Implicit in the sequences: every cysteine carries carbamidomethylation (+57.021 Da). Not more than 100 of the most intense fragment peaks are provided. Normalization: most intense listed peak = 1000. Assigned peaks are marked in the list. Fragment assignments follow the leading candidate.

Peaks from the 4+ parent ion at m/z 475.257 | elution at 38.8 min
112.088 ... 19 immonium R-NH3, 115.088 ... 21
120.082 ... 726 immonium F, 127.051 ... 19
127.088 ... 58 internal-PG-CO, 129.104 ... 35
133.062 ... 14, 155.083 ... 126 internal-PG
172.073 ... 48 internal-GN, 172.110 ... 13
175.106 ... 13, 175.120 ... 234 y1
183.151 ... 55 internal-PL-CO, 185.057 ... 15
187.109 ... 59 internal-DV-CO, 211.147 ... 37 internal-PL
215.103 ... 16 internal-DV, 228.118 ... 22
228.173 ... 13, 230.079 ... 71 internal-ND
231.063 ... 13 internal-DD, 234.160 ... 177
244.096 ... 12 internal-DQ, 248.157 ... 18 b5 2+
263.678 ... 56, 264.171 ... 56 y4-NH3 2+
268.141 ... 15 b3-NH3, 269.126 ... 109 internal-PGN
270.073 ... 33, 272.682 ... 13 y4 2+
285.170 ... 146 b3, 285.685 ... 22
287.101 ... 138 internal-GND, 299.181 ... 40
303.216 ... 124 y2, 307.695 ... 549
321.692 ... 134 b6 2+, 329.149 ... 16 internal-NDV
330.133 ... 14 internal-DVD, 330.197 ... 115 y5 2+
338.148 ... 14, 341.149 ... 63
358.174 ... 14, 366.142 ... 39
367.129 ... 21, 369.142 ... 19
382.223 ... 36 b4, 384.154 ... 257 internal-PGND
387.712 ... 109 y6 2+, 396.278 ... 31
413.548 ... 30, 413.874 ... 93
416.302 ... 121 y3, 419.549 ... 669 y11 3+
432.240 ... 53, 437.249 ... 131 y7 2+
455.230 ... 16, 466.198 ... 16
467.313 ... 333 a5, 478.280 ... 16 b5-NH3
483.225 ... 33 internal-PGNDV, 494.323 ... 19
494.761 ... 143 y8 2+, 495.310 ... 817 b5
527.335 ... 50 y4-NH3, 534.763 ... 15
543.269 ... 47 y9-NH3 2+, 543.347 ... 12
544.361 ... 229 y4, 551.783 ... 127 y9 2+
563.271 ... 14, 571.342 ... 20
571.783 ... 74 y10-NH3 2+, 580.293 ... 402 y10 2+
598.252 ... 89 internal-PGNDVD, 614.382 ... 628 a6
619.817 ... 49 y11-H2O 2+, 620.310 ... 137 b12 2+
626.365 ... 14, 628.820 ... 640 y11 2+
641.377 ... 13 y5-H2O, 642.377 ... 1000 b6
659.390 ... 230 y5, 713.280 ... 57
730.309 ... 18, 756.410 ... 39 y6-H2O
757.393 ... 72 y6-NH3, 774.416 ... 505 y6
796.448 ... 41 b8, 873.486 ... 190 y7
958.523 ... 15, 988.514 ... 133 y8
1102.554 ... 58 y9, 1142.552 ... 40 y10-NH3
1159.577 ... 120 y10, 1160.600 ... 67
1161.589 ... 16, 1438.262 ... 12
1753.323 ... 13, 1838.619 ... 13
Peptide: AGRPLFPGNDVDDQLKR
Posterior probability: 99%
Modifications: none | Formula: C82H132N26O26 | Calculated monoisotopic mass: 1896.9806 Da | Intensity explained: 85% | Species: Homo sapiens | Precursor neutral mass: 1896.999 Da | Order not shown by the fragments: A1-R3

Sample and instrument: The sample was obtained from Homo sapiens. Fragmentation was done with HCD.